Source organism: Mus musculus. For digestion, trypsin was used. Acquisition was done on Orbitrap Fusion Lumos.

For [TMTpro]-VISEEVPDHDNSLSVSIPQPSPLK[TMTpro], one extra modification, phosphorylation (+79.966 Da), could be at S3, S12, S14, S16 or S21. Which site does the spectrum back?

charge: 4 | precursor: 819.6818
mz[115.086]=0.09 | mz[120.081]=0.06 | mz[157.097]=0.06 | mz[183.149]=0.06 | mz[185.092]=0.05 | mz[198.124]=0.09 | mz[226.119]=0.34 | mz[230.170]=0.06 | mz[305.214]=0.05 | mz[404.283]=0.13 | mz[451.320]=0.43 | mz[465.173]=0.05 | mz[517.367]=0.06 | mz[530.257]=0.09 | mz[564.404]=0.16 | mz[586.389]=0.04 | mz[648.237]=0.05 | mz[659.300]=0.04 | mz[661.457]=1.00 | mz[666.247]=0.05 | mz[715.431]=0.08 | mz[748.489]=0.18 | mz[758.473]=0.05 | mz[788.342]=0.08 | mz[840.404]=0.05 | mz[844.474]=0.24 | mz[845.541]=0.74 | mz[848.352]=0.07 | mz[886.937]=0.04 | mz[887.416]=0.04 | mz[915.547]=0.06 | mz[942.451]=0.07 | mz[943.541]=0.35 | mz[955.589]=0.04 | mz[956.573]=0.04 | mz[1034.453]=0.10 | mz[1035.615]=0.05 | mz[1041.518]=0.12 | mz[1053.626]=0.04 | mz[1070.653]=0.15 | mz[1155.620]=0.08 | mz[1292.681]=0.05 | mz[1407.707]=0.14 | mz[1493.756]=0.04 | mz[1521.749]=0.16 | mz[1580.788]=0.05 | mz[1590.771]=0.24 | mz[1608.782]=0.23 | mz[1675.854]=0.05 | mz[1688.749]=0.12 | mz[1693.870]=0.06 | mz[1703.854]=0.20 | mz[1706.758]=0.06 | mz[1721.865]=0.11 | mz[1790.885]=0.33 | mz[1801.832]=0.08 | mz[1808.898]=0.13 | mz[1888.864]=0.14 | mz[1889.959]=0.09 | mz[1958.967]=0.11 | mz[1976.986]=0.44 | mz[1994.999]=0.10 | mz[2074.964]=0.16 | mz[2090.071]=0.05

Position of the modification: S3. Written out: [TMTpro]-VIS[Phospho]EEVPDHDNSLSVSIPQPSPLK[TMTpro]. b5 at 942.451 and b6 at 1041.518 can be matched with the modification on S3, but not with it on S12. The signal assigned to b5 at 942.451, b6 at 1041.518 and b12 at 1706.758 is compatible with S3 and not with S14. S3 fits b5 at 942.451, b6 at 1041.518 and b12 at 1706.758; the alternative, S16, fails to.

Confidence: almost certain
Ions assigned: y1 at 451.320, y2 at 564.404, y3 at 661.457, y4 at 748.489, y5 at 845.541, y7 at 1070.653, b1 at 404.283, b2 at 517.367, b5 at 942.451, b6 at 1041.518, b12 at 1706.758, y6-H2O at 955.589, y6-NH3 at 956.573, y7-NH3 at 1053.626, b3-H3PO4 at 586.389, b4-H3PO4 at 715.431, b5-H3PO4 at 844.474, b8-H3PO4 at 1155.620, b9-H3PO4 at 1292.681, b10-H3PO4 at 1407.707, b11-H3PO4 at 1521.749, b12-H3PO4 at 1608.782, b12-H2O at 1688.749, b13-H3PO4 at 1721.865, b13-H2O at 1801.832, b14-H3PO4 at 1808.898, b14-H2O at 1888.864, b16-H3PO4 at 1994.999, b16-H2O at 2074.964, int PS-CO at 157.097, int PS at 185.092, int PQ-CO at 198.124, int PQ at 226.119, int PDHD at 465.173, int PDHDNS at 666.247, tag ion at 305.214